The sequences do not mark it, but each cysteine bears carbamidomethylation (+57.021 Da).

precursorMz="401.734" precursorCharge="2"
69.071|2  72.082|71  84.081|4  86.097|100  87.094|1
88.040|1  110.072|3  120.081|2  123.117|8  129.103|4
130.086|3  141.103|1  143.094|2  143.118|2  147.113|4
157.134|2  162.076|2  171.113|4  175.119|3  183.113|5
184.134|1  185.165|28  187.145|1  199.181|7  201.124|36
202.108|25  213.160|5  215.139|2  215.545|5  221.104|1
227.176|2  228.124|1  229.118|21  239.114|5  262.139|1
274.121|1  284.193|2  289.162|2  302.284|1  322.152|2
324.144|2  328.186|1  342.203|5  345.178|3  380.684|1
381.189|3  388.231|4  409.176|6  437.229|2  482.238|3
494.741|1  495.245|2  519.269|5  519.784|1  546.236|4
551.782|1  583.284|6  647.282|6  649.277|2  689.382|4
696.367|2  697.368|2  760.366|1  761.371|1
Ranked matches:
1. IGIMVGGR, 90%
2. LGIMVGGR, 5%
Mass alone cannot separate the I and L versions.
PTMs: none | Calculated monoisotopic mass: 801.4531 Da | Explained intensity: 44% | Bond coverage: 6 of 7 | Residues the ladder does not order: none
What each peak is under the best match:
| m/z | ion |
|---|---|
| 72.082 | imm(V) |
| 86.097 | imm(L/I) |
| 143.118 | a2 |
| 171.113 | b2 |
| 175.119 | y1 |
| 284.193 | b3 |
| 289.162 | y3 |
| 388.231 | y4 |
| 519.269 | y5 |
| 689.382 | y7 |
Another precursor seems to contribute: VLDLITHM[Oxidation]DK (3+), giving y1 147.113, b2 213.160, y2 262.139, b3 328.186, y3 409.176, y4 546.236, y5 647.282, y6 760.366

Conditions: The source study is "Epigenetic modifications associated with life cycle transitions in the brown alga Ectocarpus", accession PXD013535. The sample derives from Ectocarpus siliculosus. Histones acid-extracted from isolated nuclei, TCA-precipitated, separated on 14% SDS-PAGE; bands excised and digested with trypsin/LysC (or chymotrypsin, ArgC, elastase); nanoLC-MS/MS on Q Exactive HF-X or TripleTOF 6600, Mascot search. Sample conditions: strain: Ec32; material: histones from isolated nuclei; extract: acid-extracted histones, SDS-PAGE gel band, protease digest. Protease for the digest: trypsin. Spectra from Q Exactive HF-X, fragmentation method HCD.